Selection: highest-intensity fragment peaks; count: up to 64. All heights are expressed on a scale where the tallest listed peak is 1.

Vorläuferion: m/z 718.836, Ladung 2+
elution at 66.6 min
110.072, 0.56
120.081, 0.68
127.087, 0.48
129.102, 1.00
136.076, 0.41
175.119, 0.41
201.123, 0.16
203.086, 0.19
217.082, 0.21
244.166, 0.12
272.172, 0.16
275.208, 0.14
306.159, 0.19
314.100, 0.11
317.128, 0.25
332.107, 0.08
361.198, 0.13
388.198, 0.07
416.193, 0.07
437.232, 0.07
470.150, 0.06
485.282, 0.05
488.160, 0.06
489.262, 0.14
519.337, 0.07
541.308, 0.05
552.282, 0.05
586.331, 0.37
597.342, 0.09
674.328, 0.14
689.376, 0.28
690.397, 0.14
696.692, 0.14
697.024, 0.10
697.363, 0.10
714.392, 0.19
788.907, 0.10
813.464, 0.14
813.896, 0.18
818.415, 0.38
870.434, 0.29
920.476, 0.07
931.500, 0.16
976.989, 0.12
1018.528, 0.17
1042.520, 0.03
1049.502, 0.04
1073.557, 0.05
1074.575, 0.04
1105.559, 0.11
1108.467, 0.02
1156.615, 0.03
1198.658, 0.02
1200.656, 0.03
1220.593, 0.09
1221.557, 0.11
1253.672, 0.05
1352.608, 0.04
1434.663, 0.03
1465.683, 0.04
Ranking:
* DTDSSLESLQWR (99%)
Elemental formula: C60H93N17O24; Calculated monoisotopic mass: 1435.6579 Da; Intensity explained: 24%; Bonds covered: 9 of 11; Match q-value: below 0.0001; From protein: MORC family CW-type zinc finger protein 1 (Morc1, Q9WVL5); Position in protein: 461-472; Organism: Mus musculus
Assigned peaks:
175.119: y1
217.082: b2
314.100: b3-H2O
332.107: b3
361.198: y2
488.160: b5-H2O
489.262: y3
689.376: y5
818.415: y6
931.500: y7
1018.528: y8
1105.559: y9
1220.593: y10

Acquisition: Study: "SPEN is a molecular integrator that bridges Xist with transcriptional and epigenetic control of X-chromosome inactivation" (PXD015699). The biological source of the sample is Mus musculus. Recorded for this sample: material: nuclear extract; extract: GFP-trap immunoprecipitate. Proteins were subjected to digestion with trypsin. Precursors were fragmented using HCD; instrument: Q Exactive HF-X.